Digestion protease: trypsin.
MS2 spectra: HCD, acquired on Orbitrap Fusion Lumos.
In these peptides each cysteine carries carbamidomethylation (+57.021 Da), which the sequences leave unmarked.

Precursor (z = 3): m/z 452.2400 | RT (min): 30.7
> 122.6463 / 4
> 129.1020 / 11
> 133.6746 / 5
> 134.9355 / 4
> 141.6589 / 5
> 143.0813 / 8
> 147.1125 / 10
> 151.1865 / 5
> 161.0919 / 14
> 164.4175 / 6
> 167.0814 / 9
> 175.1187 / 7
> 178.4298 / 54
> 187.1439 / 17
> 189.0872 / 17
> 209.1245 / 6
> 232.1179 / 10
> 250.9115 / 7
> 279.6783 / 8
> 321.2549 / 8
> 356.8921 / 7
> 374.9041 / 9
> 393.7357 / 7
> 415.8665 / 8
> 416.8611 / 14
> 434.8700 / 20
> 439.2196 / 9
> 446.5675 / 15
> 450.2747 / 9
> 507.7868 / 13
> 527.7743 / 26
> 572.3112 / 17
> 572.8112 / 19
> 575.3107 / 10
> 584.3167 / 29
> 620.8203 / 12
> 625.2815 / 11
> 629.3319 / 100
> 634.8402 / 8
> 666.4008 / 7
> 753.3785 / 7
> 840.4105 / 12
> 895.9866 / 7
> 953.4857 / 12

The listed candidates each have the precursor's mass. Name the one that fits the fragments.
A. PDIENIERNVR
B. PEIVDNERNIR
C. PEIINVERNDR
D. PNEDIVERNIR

Chosen: D (PNEDIVERNIR). Tally of matched b and y ions: 3 for A, 4 for B, 2 for C and 8 for D.

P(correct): 99%
Assignments: 175.1187 y1 | 279.6783 y4++ | 393.7357 y6++ | 450.2747 y7++ | 507.7868 y8++ | 572.3112 y9++ | 629.3319 y10++ | 953.4857 b8 | 620.8203 y10-NH3++ | 446.5675 parent-NH3+++ | 572.8112 y9++ isotope